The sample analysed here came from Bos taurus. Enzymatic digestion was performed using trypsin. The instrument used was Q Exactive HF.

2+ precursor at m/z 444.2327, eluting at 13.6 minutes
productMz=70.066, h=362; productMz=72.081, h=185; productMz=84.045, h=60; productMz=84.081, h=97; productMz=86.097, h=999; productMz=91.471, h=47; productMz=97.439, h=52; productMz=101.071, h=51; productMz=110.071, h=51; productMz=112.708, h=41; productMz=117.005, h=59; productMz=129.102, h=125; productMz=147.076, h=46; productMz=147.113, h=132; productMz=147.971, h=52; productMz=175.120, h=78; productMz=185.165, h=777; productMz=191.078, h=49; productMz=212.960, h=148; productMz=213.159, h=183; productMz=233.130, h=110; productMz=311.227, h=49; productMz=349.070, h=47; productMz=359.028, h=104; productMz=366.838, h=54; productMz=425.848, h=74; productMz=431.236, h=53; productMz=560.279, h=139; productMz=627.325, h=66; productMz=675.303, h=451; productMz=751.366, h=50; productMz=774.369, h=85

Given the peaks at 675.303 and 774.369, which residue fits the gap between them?
Gap 99.066: valine (V), residue mass 99.068.

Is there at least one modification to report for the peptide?
No, nothing to report.

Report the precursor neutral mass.
With 1.00728 as the proton mass, (m/z − 1.00728) × 2 = 886.451 Da.

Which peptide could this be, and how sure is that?
IVDEANAR (99%)

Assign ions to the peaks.
* 175.120 = y_1
* 431.236 = y_4
* 560.279 = y_5
* 675.303 = y_6
* 774.369 = y_7
* 213.159 = b_2
* 185.165 = a_2
* 72.081 = V immonium
* 84.045 = E-18 immonium
* 86.097 = L/I immonium

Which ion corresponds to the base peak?
m/z 86.097 is L/I immonium: the immonium ion of leucine or isoleucine.

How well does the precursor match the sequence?
The calculated value is m/z 444.2327, and the resulting error is 0.0 ppm.

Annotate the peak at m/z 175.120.
At m/z 175.120 the ion is y_1, which denotes the last residue (R), charge 1+.